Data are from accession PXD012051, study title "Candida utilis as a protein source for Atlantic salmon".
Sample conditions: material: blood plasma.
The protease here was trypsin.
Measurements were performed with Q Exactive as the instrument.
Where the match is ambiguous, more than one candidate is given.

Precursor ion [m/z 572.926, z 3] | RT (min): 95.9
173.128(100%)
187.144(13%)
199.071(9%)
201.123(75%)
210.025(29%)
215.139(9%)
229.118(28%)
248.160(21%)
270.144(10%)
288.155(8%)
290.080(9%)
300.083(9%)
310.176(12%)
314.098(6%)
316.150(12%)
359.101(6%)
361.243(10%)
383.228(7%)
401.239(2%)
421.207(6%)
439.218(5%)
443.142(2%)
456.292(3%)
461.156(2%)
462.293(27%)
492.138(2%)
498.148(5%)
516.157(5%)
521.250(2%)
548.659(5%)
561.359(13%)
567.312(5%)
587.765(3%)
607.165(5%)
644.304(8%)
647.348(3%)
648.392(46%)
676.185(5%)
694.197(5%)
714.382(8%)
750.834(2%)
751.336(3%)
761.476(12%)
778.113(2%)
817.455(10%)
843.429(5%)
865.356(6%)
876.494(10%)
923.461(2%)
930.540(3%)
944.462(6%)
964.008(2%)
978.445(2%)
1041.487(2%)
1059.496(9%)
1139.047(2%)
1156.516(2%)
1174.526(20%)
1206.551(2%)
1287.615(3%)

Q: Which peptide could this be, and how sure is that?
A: DSDC[Carbamidomethyl]ESFDLSVTLTK (prob. 99%)

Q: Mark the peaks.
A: 248.16: y2 | 270.14: internal SVT-H2O | 288.16: internal SVT | 300.08: b3-H2O | 361.24: y3 | 401.24: internal LSVT | 462.29: y4 | 492.14: internal SDC[Carbamidomethyl]E | 561.36: y5 | 607.17: b5 | 648.39: y6 | 676.19: b6-H2O | 694.20: b6 | 761.48: y7 | 876.49: y8
Probably co-isolated: SIDLLDDTEFKEYK (3+), giving 201.12: b2 | 310.18: y2 | 316.15: b3 | 439.22: y3 | 567.31: y4 | 714.38: y5 | 843.43: y6 | 1059.50: y8 | 1174.53: y9 | 1287.62: y10